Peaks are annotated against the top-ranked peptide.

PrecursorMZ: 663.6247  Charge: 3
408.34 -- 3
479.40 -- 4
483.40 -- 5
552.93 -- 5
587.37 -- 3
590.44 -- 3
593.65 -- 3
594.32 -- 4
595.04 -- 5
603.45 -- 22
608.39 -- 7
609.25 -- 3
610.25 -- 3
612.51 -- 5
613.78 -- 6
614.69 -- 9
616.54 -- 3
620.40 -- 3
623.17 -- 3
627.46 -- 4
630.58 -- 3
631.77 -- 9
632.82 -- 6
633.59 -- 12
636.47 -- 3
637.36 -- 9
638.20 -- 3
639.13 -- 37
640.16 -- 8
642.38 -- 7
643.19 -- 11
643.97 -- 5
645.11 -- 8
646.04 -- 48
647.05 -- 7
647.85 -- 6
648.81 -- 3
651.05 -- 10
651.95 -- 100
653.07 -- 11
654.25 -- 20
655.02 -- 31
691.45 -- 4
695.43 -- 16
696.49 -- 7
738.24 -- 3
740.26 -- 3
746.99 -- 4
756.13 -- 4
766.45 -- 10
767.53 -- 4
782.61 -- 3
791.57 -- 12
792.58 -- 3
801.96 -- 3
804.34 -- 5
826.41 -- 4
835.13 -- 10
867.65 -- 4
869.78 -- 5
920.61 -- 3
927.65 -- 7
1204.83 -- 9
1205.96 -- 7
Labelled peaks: [(408.34, "y4"), (479.40, "y5"), (603.45, "b11-H2O^2"), (608.39, "y6"), (609.25, "y6 13C"), (612.51, "b11^2"), (639.13, "b12-H2O^2"), (691.45, "b13^2"), (695.43, "y7"), (696.49, "y7 13C"), (756.13, "b14^2"), (766.45, "y8"), (767.53, "y8 13C"), (791.57, "b15^2"), (835.13, "b16^2")]
Top hit: (ac)-SAM(ox)EEDKATTTASEASSSK
P(correct): 90%
Formula: C77H129N21O38S
Monoisotopic mass: 1987.8528 Da
Error: -0.3 ppm
Share of listed intensity explained: 25%
From protein: PCI domain-containing protein (SELMODRAFT_166175, D8QWN8)

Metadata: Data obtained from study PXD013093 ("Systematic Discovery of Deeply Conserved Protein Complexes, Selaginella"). Sample species: Selaginella moellendorffii. The proteins had been digested by trypsin. Note that the instrument was Orbitrap Fusion Lumos. Fragments were measured at unit resolution, so match them within 0.5 m/z.